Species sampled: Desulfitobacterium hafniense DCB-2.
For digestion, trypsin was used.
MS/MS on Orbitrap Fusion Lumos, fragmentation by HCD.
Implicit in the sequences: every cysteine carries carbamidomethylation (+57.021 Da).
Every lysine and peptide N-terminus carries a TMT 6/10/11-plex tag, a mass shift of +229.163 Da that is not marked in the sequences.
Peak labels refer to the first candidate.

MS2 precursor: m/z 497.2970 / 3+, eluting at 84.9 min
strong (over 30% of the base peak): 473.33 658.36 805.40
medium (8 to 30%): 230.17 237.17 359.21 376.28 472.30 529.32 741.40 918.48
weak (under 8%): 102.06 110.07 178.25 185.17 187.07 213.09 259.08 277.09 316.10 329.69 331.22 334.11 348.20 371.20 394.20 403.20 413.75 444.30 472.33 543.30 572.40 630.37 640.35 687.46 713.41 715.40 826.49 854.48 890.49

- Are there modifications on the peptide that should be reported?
  Yes: oxidation on M5.

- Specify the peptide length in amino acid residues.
  9 residues in total.

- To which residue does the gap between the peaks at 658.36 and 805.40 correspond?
  Peak-to-peak difference 147.04; matches methionine (M) with oxidation, residue mass 147.04.

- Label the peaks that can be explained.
  376.28 = y1 +K; 473.33 = y2 +P; 237.17 = y2(2+); 572.40 = y3 +V; 359.21 = b1 +E; 472.30 = b2 +L; 529.32 = b3 +G; 658.36 = b4 +E; 805.40 = b5 +M(+15.99); 918.48 = b6 +L; 640.35 = b4-18; 741.40 = b5-64; 854.48 = b6-64; 331.22 = a1; 444.30 = a2; 630.37 = a4; 890.49 = a6; 187.07 = int(GE); 259.08 = int(EM(+15.99)-18); 277.09 = int(EM(+15.99)); 316.10 = int(GEM(+15.99)-18); 334.11 = int(GEM(+15.99)); 102.06 = imm(E); 230.17 = cleaved tag

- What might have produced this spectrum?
  ELGEM(+15.99)LVPK (high)

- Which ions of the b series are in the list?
  b1, b2, b3, b4, b5 and b6.

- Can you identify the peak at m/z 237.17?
  m/z 237.17: y2(2+), the last 2 residues (PK), charge 2+.